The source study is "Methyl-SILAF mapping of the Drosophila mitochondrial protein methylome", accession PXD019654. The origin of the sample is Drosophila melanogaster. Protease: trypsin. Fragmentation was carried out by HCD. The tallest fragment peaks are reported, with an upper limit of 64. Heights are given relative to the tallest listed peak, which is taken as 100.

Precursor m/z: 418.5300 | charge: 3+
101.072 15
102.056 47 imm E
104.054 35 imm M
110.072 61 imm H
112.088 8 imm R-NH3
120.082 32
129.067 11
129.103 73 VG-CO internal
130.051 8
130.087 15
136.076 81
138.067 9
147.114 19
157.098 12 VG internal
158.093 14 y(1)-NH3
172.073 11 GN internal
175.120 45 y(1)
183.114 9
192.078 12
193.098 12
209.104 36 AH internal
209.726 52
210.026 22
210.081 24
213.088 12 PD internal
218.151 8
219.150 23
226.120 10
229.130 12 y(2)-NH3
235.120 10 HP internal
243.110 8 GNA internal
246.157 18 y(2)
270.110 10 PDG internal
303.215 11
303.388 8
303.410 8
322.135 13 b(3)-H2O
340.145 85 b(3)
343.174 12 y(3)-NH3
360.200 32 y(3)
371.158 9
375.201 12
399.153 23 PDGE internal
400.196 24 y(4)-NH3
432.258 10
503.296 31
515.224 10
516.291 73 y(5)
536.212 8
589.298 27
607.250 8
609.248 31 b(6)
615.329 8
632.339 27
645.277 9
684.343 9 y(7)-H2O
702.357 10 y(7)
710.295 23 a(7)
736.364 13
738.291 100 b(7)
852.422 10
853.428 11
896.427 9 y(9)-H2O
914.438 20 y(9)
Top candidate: MAHPDGEVGNAR
Assignment confidence: 0.99
Molecular formula: C50H80N18O18S; Share of listed intensity explained: 60%; Bonds covered: 7 of 11; Neutral mass: 1252.568 Da; Order not fixed by the main ion series: M1-H3, P4-D5, V8-G9
Likely interfering peptide: AGVDKGTDAGYEAERK (4+), giving b(2) 129.067 | y(1) 147.114 | y(2) 303.215 | y(3) 432.258 | y(4) 503.296 | y(5) 632.339 | y(7) 852.422